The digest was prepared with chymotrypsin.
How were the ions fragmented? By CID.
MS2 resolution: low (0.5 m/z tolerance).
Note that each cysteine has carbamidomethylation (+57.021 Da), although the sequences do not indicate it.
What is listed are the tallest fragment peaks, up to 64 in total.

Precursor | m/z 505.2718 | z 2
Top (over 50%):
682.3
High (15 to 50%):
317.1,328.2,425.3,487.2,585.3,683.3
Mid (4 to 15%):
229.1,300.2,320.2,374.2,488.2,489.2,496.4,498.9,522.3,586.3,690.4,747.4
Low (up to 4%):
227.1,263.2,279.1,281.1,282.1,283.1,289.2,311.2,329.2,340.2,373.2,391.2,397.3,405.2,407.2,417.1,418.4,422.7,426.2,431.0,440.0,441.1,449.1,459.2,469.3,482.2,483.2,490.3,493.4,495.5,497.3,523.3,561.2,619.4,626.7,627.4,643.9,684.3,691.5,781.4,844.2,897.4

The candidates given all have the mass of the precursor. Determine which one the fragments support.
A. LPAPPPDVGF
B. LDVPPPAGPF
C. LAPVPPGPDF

B

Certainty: confident
Labelled peaks:
* 682.3 = y(7)
* 328.2 = b(3)
* 585.3 = y(6)
* 425.3 = b(4)
* 683.3 = y(7) iso1
* 496.4 = parent-H2O++
* 488.2 = y(5)
* 690.4 = b(7)
* 522.3 = b(5)
* 320.2 = y(3)
* 586.3 = y(6) iso1
* 300.2 = a(3)
* 229.1 = b(2)
* 489.2 = y(5) iso1
* 747.4 = b(8)
* 391.2 = y(4)
* 426.2 = b(4) iso1
* 619.4 = b(6)
* 263.2 = y(2)
* 691.5 = b(7) iso1
* 397.3 = a(4)
* 523.3 = b(5) iso1